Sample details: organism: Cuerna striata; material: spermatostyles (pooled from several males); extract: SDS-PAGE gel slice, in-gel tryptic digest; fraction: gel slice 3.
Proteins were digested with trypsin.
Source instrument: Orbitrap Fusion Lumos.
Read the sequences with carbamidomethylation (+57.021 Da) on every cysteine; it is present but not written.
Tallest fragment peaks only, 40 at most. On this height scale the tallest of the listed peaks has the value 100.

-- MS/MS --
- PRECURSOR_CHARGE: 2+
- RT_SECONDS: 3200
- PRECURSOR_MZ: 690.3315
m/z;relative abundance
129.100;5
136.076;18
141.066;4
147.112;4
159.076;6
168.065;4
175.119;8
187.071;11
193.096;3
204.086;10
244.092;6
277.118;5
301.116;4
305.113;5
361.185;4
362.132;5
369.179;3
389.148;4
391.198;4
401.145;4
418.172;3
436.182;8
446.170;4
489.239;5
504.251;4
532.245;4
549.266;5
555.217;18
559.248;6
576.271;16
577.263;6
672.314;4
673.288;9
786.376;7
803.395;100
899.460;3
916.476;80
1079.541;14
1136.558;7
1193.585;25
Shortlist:
1. GEGGYLINSQGER - 0.99
PTMs: none
Calculated monoisotopic mass: 1378.6477 Da
Mass error: +0.5 ppm
Matched intensity: 79%
Cleavages seen: 9 of 12
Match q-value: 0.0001
Observed mass: 1378.648 Da
Residues the ladder does not order: G1-E2, I7-N8, G11-E12
Peak assignments: 175.119 (y1+), 361.185 (y3+), 489.239 (y4+), 576.271 (y5+), 803.395 (y7+), 916.476 (y8+), 1079.541 (y9+), 1136.558 (y10+), 1193.585 (y11+), 187.071 (b2+), 244.092 (b3+), 301.116 (b4+), 577.263 (b6+), 672.314 (y6-H2O+), 673.288 (y6-NH3+), 899.460 (y8-NH3+), 446.170 (b5-H2O+), 559.248 (b6-H2O+), 786.376 (b8-H2O+), 159.076 (a2+), 549.266 (a6+), 391.198 (GGYL internal), 136.076 (imm(Y))